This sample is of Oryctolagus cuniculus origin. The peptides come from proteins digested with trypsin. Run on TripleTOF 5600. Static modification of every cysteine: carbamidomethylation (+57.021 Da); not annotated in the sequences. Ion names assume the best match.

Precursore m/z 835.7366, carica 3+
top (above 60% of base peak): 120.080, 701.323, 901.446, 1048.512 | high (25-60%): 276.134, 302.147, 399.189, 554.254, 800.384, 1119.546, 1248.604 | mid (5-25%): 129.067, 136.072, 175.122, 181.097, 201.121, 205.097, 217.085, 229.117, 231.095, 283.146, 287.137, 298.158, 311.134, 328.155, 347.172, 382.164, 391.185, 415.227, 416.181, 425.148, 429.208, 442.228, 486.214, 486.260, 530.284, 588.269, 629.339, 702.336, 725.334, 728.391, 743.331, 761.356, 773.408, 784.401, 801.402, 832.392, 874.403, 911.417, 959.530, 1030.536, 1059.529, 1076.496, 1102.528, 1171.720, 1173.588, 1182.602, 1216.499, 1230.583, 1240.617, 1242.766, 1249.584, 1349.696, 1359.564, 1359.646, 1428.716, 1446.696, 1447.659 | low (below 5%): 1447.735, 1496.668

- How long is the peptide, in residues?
  The peptide has 23 residues.

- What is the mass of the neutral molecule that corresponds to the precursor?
  2504.188 Da, i.e. (m/z − 1.00728) × 3.

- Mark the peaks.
  y4	554.25
y5	701.32
y6	800.38
y7	901.45
y8	1048.51
y9	1119.55
y10	1248.60
y12	1446.70
b2	129.07
b3	276.13
b4	347.17
b8	761.36
b11	1059.53
y2-NH3	287.14
y7-H2O^2	442.23
y9-NH3	1102.53
y10-H2O	1230.58
b8-H2O	743.33
int(GF)	205.10
int(LD)	229.12
int(PTEA)	399.19
Imm-F	120.08

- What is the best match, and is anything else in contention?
  AGFALDEGLANPTEAFTVFYSER
Reliability: 99%

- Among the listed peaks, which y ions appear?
  y4, y5, y6, y7, y8, y9, y10 and y12.

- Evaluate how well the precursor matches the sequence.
  Error +0.8 ppm vs. calculated m/z 835.7359.

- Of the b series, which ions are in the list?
  b2, b3, b4, b8 and b11.